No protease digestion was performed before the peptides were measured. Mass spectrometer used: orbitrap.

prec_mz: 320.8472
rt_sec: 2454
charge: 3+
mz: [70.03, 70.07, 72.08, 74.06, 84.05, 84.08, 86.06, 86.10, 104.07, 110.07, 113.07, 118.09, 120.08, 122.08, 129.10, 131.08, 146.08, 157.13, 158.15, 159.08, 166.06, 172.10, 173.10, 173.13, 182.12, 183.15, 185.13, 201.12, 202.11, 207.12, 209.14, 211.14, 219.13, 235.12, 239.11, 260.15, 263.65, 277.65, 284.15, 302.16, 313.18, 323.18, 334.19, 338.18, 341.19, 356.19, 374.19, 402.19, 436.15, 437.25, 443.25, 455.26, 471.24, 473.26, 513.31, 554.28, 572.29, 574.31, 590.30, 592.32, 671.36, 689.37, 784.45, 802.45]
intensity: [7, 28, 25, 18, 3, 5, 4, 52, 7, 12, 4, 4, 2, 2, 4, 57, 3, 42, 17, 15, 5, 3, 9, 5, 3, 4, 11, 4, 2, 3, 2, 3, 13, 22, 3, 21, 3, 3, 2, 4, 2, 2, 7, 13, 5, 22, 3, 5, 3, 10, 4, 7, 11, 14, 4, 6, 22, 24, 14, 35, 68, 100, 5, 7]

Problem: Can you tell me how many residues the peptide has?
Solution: 9 amino acid residues.

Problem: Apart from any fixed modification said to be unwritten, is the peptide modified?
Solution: Modifications to report: none.

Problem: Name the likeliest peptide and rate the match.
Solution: SALPHVHTV [firm, 99%]

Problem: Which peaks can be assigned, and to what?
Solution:
imm(P) 70.07
imm(V) 72.08
imm(T) 74.06
imm(L/I) 86.10
imm(H) 110.07
y1 118.09
a2 131.08
int(AL-CO) 157.13
b2 159.08
int(LP-CO) 183.15
int(AL) 185.13
y2-H2O 201.12
int(PH-CO) 207.12
int(LP) 211.14
y2 219.13
int(PH) 235.12
int(HT) 239.11
int(PHV) 334.19
y3-H2O 338.18
y3 356.19
int(HVH) 374.19
y8²⁺ 437.25
y4 455.26
int(PHVHT) 572.29
y5-H2O 574.31
y5 592.32
y6-H2O 671.36
y6 689.37
y7-H2O 784.45
y7 802.45

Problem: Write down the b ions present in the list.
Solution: b2.

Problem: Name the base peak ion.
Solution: It is y6 at m/z 689.37: the last 6 residues (PHVHTV), charge 1+.

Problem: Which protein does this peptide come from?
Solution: Tripeptidyl-peptidase 1 (TPP1, O14773), residues 315 to 323.